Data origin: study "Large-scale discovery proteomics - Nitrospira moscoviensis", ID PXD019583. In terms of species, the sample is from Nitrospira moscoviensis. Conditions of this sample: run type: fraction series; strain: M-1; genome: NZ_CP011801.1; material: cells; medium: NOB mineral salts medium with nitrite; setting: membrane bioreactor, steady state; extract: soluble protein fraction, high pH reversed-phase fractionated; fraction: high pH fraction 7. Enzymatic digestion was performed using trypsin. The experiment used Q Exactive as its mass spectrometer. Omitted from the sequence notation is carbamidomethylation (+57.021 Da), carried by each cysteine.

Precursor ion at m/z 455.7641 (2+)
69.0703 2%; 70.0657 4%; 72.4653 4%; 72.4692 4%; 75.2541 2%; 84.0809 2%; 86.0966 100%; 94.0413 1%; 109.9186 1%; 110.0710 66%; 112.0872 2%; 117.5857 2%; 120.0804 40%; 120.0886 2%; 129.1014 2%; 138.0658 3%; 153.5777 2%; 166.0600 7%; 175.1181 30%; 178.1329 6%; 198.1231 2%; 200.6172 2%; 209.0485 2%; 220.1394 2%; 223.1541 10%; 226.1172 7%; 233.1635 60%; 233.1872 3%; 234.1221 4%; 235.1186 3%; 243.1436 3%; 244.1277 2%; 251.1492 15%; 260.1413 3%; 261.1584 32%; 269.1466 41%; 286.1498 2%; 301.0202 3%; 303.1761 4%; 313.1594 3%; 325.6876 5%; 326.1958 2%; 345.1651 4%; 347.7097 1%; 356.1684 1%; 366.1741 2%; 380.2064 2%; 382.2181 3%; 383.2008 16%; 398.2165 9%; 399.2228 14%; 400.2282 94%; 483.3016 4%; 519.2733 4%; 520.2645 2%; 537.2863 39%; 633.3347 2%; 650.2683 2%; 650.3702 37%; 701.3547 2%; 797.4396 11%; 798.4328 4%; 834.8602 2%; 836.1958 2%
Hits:
#1 IFLHPQR (very strong, 99%)
Chemical formula: C43H67N13O9 | Explained intensity: 87% | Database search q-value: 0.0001 | Source protein: DUF262 domain-containing protein (NITMOv2_3340, A0A0K2GFJ8) | Protein positions: 11-17 | Taxon: Nitrospira moscoviensis
Ions assigned:
70.0657  immonium P
86.0966  immonium L/I
110.0710  immonium H
112.0872  immonium R-NH3
120.0804  immonium F
175.1181  y1
198.1231  internal-PQ-CO
223.1541  internal-LH-CO
226.1172  internal-PQ
233.1635  a2
235.1186  internal-HP
251.1492  internal-LH
261.1584  b2
269.1466  y4²⁺
286.1498  y2-NH3
303.1761  y2
325.6876  y5²⁺
382.2181  y3-H2O
383.2008  y3-NH3
398.2165  internal-FLH
399.2228  y6²⁺
400.2282  y3
519.2733  y4-H2O
520.2645  y4-NH3
537.2863  y4
650.3702  y5
797.4396  y6